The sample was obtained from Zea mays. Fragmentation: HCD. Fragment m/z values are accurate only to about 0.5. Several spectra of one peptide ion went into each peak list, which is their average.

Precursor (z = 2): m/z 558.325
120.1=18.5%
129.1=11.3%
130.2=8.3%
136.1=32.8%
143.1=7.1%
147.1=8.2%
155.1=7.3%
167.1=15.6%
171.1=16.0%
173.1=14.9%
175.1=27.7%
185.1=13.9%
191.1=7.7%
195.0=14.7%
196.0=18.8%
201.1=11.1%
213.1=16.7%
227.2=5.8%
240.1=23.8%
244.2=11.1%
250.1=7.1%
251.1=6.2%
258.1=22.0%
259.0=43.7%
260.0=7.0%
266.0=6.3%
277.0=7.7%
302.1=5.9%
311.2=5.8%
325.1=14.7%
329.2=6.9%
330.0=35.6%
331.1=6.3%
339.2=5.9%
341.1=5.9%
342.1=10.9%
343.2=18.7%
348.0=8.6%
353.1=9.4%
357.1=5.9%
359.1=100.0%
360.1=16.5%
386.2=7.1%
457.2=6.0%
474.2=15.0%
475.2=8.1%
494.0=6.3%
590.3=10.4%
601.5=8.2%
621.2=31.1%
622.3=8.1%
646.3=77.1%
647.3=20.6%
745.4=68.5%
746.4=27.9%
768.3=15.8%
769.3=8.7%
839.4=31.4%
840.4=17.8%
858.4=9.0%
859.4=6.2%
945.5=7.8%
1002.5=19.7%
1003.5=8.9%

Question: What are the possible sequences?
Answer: LGSIVSGVVER
Probability: 99%

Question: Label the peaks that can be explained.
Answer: a2 = 143.1 | b2 = 171.1 | y1 = 175.1 | b3-H2O = 240.1 | b3 = 258.1 | a4 = 343.2 | b4-H2O = 353.1 | y3-NH3 = 386.2 | y6 = 646.3 | y6 isotope = 647.3 | y7 = 745.4 | y7 isotope = 746.4 | y8 = 858.4 | y8 isotope = 859.4 | y9 = 945.5 | y10 = 1002.5 | y10 isotope = 1003.5

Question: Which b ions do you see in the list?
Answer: b2 and b3.

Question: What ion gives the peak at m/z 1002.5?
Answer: For m/z 1002.5, the assignment is y10: the last 10 residues (GSIVSGVVER), charge 1+.

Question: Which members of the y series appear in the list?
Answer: y1, y6, y7, y8, y9 and y10.